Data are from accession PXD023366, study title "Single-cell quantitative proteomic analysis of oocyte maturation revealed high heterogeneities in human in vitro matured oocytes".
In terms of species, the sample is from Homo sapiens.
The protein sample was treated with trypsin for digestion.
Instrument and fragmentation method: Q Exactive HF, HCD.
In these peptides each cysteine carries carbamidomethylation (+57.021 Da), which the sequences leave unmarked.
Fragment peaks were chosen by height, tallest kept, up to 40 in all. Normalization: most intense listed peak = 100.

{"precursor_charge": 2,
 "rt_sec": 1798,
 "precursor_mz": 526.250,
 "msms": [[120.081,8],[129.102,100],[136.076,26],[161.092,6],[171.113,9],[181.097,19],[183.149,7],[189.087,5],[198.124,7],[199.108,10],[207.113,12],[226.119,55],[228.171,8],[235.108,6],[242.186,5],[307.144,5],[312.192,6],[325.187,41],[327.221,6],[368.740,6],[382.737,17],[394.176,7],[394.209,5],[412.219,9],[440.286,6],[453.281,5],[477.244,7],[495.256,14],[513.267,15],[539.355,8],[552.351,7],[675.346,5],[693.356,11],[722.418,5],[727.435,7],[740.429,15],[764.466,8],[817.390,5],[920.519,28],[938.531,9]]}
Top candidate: YAFYLSCK
Match confidence: 90%
Elemental formula: C50H70N10O13S; Explained intensity: 31%; Cleavages seen: 3 of 7; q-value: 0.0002; Protein match: NACHT, LRR and PYD domains-containing protein 7 (NLRP7, Q8WX94); Location: 206-213; Measured neutral mass: 1050.485 Da; Order not shown by the fragments: Y1-A2, F3-L5, C7-K8
What each peak is:
imm. F	120.081
y1-H2O	129.102
imm. Y	136.076
a2	207.113
b2	235.108
y2	307.144
y3	394.176
y6	817.390